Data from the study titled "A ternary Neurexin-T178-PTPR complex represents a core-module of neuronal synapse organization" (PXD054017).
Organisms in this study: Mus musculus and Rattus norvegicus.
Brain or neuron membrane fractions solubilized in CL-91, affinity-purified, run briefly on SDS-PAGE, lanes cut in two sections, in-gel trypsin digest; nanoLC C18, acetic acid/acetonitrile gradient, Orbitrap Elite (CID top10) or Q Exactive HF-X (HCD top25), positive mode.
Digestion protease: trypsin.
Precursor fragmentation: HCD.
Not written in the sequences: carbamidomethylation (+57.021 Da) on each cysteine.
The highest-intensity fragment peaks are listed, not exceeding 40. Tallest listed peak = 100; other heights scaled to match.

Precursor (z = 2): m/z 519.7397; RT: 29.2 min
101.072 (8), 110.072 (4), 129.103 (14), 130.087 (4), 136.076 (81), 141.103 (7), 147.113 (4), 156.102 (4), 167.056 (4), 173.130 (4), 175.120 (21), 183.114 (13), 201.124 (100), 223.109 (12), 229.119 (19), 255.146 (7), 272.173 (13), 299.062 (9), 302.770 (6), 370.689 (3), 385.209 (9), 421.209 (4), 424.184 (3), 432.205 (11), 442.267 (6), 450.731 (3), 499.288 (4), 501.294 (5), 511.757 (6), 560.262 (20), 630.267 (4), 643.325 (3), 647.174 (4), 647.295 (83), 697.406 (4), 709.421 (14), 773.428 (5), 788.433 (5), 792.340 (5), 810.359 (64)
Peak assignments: 175.120 (y1+ +R), 272.173 (y2+ +P), 432.205 (y3+ +C), 560.262 (y4+ +Q), 647.295 (y5+ +S), 810.359 (y6+ +Y), 229.119 (b2+ +DL), 255.146 (y2-NH3+), 630.267 (y5-NH3+), 201.124 (a2+), 101.072 (imm. Q), 136.076 (imm. Y)
Assignment: DLYSQCPR
Chance of being right: 99%
Chemical formula: C43H67N13O15S; Error: +4.6 ppm; Share of listed intensity explained: 72%; Neutral mass: 1037.465 Da; Residues whose order the peaks leave open: D1-L2